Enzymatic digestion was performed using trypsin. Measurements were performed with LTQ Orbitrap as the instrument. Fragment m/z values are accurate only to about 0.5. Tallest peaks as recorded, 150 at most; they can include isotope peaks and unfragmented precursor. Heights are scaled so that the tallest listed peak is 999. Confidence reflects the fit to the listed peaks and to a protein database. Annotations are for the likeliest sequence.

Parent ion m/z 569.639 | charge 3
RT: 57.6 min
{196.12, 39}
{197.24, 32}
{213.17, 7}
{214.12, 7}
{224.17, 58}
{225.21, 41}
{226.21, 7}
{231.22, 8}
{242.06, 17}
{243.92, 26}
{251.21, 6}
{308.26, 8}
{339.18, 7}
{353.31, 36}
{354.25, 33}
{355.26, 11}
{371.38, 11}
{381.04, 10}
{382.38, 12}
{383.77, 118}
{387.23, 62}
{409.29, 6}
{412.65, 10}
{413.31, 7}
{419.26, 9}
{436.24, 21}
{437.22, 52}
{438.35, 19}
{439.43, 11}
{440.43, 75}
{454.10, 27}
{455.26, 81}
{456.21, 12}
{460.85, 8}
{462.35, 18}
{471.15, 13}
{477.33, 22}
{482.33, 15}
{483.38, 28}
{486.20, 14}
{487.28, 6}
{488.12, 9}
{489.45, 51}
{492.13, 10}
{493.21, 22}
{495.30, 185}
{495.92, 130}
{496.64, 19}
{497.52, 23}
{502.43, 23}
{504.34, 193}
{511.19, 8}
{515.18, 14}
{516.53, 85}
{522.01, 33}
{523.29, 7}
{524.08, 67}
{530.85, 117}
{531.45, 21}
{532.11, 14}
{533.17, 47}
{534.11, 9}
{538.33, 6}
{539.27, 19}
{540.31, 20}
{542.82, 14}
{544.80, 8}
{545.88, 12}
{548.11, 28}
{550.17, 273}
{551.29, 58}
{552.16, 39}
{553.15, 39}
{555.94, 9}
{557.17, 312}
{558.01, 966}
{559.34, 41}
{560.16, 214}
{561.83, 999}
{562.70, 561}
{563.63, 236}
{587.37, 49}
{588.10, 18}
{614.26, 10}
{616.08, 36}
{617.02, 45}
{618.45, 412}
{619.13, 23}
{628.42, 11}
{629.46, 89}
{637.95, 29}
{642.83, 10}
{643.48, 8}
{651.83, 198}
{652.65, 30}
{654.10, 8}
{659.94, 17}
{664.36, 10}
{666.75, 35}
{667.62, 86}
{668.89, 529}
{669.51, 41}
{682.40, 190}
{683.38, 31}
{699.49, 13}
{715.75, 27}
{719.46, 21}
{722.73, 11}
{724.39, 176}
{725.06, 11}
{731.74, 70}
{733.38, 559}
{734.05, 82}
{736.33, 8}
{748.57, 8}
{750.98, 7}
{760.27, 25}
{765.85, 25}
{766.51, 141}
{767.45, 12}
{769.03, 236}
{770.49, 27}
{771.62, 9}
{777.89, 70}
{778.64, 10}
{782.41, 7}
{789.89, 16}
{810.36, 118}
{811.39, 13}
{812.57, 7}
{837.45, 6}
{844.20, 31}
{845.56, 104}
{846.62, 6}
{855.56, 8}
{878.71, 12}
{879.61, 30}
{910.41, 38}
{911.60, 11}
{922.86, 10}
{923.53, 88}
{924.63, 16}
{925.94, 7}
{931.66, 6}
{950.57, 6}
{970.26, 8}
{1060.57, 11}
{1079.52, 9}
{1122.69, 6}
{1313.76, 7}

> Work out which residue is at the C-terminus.
K = lysine.

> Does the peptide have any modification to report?
Yep: a heavy SILAC label on K14.

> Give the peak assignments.
387.23 y3 +YAK[Label:13C(6)], 516.53 y4 +E, 629.46 y5 +L, 766.51 y6 +H, 383.77 y6 2+, 879.61 y7 +L, 504.34 y8 2+ +Q, 561.83 y9 2+ +D, 618.45 y10 2+ +I, 668.89 y11 2+ +T, 733.38 y12 2+ +E, 777.89 b13 2+, 495.30 y8-H2O 2+, 724.39 y12-H2O 2+, 455.26 b4-NH3, 682.40 b6-H2O, 810.36 b7-H2O, 923.53 b8-H2O, 530.85 b9-H2O 2+, 651.83 b11-H2O 2+, 769.03 b13-H2O 2+, 456.21 b4-NH3 iso1, 767.45 y6 iso1, 811.39 b7-H2O iso1, 924.63 b8-H2O iso1

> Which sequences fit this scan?
QLETIDQLHLEYAK[Label:13C(6)]
How sure: high

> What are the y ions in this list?
y3, y4, y5, y6, y7, y8, y9, y10, y11 and y12.

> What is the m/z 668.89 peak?
Peak m/z 668.89 -> y11 2+: the last 11 residues (TIDQLHLEYAK), charge 2+.

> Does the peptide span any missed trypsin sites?
None.

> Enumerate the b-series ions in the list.
b13.